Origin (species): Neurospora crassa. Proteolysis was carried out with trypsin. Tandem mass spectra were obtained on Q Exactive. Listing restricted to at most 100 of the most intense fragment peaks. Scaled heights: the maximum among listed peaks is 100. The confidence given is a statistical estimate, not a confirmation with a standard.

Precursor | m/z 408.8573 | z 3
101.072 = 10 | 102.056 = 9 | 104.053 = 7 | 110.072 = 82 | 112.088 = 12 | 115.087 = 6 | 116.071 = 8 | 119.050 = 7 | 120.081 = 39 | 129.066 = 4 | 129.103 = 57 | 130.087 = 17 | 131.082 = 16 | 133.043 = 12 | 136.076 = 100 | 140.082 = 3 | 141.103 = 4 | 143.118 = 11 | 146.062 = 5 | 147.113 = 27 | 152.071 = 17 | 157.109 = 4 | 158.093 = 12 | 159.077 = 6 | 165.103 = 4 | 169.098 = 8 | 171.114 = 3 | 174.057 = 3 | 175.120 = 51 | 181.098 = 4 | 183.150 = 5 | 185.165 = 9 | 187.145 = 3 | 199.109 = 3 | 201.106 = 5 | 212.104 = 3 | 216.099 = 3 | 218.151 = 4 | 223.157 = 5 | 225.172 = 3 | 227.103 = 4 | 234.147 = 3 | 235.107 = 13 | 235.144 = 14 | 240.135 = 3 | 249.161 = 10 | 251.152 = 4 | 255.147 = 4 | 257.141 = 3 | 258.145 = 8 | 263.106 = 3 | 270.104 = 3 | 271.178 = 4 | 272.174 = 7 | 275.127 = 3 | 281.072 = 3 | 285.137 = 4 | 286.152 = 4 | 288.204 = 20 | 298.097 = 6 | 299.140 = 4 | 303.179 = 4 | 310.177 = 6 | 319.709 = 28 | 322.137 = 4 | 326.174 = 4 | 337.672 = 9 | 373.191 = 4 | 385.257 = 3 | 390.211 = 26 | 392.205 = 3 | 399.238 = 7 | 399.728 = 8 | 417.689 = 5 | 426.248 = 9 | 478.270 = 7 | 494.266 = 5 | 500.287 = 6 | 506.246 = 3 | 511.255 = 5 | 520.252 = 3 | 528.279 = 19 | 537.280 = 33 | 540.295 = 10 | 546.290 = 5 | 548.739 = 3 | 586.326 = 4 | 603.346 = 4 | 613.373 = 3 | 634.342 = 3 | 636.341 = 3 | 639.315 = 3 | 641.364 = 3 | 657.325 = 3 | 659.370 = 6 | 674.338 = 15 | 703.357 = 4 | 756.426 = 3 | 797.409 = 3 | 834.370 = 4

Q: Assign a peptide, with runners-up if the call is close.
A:
1. KDFC[Carbamidomethyl]HFSQR - 99%

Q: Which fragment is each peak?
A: 175.120 y1+; 303.179 y2+; 390.211 y3+; 537.280 y4+; 674.338 y5+; 337.672 y5++; 834.370 y6+; 417.689 y6++; 548.739 y8++; 157.109 y1-H2O+; 158.093 y1-NH3+; 286.152 y2-NH3+; 520.252 y4-NH3+; 227.103 b2-NH3+; 373.191 b3-H2O+; 101.072 imm(Q); 110.072 imm(H); 112.088 imm(R-NH3); 120.081 imm(F); 133.043 imm(C(cam))